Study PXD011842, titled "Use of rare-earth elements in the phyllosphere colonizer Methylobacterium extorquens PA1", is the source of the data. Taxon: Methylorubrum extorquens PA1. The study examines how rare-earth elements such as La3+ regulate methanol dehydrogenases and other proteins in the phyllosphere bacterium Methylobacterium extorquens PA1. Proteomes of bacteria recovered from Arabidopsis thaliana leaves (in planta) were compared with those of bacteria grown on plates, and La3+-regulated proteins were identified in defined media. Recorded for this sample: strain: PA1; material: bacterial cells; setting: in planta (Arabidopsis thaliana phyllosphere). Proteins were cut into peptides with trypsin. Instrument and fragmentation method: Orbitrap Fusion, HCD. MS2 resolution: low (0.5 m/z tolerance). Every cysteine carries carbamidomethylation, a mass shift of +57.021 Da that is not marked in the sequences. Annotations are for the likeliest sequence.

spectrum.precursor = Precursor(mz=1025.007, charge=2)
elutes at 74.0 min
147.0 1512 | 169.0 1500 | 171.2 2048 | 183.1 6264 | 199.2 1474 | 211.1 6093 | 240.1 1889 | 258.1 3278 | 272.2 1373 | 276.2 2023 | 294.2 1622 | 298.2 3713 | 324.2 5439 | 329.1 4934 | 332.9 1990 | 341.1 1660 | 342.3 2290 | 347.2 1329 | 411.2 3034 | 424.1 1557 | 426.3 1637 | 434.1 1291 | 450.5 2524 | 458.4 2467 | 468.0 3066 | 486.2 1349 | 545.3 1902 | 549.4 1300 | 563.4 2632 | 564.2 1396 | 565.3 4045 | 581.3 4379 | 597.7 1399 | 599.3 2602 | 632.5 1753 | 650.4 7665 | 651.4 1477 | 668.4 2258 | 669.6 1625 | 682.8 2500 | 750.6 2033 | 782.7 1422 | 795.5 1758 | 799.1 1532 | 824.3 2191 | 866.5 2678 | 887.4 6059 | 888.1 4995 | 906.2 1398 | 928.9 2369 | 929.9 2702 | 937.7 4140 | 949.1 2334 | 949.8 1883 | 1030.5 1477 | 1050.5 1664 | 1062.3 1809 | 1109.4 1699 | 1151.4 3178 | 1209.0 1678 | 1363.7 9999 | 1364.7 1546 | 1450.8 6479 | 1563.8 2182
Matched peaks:
y3+ +AEK: 347.2
y5+ +SM: 565.3
y7+ +TE: 795.5
y8+ +A: 866.5
y9+ +A: 937.7
y10+ +I: 1050.5
y13+ +PDT: 1363.7
y14+ +S: 1450.8
y15+ +L: 1563.8
y15++: 782.7
y17++ +PI: 887.4
b5+: 486.2
b6+ +L: 599.3
b3-H2O+: 258.1
b7-H2O+: 668.4
a5+: 458.4
y1+ or a2+: 147.0
b3+ or y2+: 276.2
y13+ M+1: 1364.7
Candidate: SSTPILSPDTIAATESMAEK
Assignment confidence: very strong, 99%
Alternatives: none found
Intensity explained: 34% | Backbone bonds with an ion: 10 of 19 | Protein: L,D-transpeptidase family protein (KEC54_08040, A0A1P8QIM4) | Taxon: Methylorubrum extorquens | Measured neutral mass: 2047.999 Da | Order taken from the database: S1-T3, P4-I5, P8-T10, T14-E15, S16-M17, A18-K20